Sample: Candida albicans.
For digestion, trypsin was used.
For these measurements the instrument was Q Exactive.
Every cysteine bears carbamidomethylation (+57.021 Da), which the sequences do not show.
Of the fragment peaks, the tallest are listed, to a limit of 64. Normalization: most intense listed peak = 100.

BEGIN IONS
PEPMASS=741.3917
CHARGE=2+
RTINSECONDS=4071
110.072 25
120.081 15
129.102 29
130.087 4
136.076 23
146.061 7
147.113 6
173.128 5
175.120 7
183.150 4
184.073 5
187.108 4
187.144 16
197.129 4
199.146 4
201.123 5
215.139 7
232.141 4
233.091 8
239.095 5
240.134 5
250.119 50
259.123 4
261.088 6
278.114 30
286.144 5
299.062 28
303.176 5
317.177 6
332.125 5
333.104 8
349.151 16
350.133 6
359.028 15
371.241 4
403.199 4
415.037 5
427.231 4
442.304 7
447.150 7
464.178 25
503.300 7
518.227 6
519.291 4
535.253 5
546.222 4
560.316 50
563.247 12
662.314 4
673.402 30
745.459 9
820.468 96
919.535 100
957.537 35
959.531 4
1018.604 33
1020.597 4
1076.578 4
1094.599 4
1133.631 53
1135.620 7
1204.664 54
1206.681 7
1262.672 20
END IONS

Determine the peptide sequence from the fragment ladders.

With m/z 741.3917 and charge 2+, the precursor has a neutral mass of 1480.769 Da.

Beginning at water plus a proton (19.018), read the y ions from the C-terminus:
y1 175.120: +156.102 = R
y2 232.141: +57.021 = G
y3 303.176: +71.035 = A
y? 560.316: +257.140 = perhaps E + K, or R + T (order unknown)
y? 673.402: +113.086 = L/I
y? 820.468: +147.066 = F
y? 919.535: +99.067 = V
y? 1018.604: +99.069 = V
y? 1133.631: +115.027 = D
y? 1204.664: +71.033 = A
Remainder from the last y ion to MH+: 277.11 = perhaps N + Y (order unknown)

b series, read from the N-terminus, starting from a proton (1.007):
b2 278.114: +277.107 = perhaps N + Y (order unknown)
b3 349.151: +71.037 = A
b4 464.178: +115.027 = D
b5 563.247: +99.069 = V
b6 662.314: +99.067 = V

These steps get as far as [277.107 Da]ADVVFL[257.140 Da]AGR, leaving the gaps open. L = Leu or Ile.

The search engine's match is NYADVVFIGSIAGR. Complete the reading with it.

Gap 277.107 -> NY (277.106)
Gap 257.140 -> GSI (257.138)
Calculated mass 1480.767 Da; observed 1480.769 Da.

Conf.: 0.99
Assigned peaks: 120.081 -> immonium F; 136.076 -> immonium Y; 173.128 -> SI-CO internal; 175.120 -> y(1); 199.146 -> VV internal; 201.123 -> SI internal; 232.141 -> y(2); 250.119 -> a(2); 261.088 -> b(2)-NH3; 278.114 -> b(2); 303.176 -> y(3); 332.125 -> b(3)-NH3; 349.151 -> b(3); 350.133 -> YAD internal; 447.150 -> b(4)-NH3; 464.178 -> b(4); 535.253 -> a(5); 546.222 -> b(5)-NH3; 560.316 -> y(6); 563.247 -> b(5); 662.314 -> b(6); 673.402 -> y(7); 820.468 -> y(8); 919.535 -> y(9); 1018.604 -> y(10); 1133.631 -> y(11); 1204.664 -> y(12)